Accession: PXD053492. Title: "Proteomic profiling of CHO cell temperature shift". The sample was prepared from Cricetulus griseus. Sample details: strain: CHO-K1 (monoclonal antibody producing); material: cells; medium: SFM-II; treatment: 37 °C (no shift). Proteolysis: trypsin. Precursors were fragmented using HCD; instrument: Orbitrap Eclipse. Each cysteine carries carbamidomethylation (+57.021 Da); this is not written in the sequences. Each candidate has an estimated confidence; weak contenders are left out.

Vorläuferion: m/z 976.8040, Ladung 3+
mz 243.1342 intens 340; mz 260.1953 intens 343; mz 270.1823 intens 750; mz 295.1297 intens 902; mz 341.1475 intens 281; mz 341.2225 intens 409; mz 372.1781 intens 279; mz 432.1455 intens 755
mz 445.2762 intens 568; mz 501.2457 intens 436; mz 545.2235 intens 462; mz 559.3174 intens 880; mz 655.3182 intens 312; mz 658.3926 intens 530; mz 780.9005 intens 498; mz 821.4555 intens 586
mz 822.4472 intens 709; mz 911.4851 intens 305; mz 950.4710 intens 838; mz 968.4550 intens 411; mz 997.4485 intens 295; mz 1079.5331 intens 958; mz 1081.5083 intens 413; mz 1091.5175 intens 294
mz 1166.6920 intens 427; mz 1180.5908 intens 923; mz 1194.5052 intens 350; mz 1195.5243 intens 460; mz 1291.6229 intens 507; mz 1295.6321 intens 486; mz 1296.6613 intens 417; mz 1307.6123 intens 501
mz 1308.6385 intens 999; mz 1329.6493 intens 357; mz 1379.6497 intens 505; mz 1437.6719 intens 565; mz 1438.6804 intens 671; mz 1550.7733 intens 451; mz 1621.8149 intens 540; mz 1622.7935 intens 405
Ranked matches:
  GVLACLDGYMNIALEQTEEYVNGQLK (prob. 99%)
Mods: only the fixed ones
Formula: C127H202N32O43S2
Monoisotopic mass: 2927.4045 Da
Mass error: -4.9 ppm
Precursor neutral mass: 2927.390 Da
Assigned peaks:
mz 243.1342 intens 340 <int(LE)>; mz 260.1953 intens 343 <y2>; mz 270.1823 intens 750 <b3>; mz 295.1297 intens 902 <unassigned>; mz 341.1475 intens 281 <unassigned>; mz 341.2225 intens 409 <b4>; mz 372.1781 intens 279 <unassigned>; mz 432.1455 intens 755 <unassigned>
mz 445.2762 intens 568 <y4>; mz 501.2457 intens 436 <b5>; mz 545.2235 intens 462 <unassigned>; mz 559.3174 intens 880 <y5>; mz 655.3182 intens 312 <unassigned>; mz 658.3926 intens 530 <y6>; mz 780.9005 intens 498 <unassigned>; mz 821.4555 intens 586 <y7>
mz 822.4472 intens 709 <unassigned>; mz 911.4851 intens 305 <unassigned>; mz 950.4710 intens 838 <unassigned>; mz 968.4550 intens 411 <unassigned>; mz 997.4485 intens 295 <unassigned>; mz 1079.5331 intens 958 <y9>; mz 1081.5083 intens 413 <unassigned>; mz 1091.5175 intens 294 <y19-H2O^2>
mz 1166.6920 intens 427 <unassigned>; mz 1180.5908 intens 923 <y10>; mz 1194.5052 intens 350 <b11>; mz 1195.5243 intens 460 <unassigned>; mz 1291.6229 intens 507 <y11-NH3>; mz 1295.6321 intens 486 <unassigned>; mz 1296.6613 intens 417 <unassigned>; mz 1307.6123 intens 501 <b12>
mz 1308.6385 intens 999 <y11>; mz 1329.6493 intens 357 <unassigned>; mz 1379.6497 intens 505 <unassigned>; mz 1437.6719 intens 565 <y12>; mz 1438.6804 intens 671 <y12+i>; mz 1550.7733 intens 451 <y13>; mz 1621.8149 intens 540 <y14>; mz 1622.7935 intens 405 <unassigned>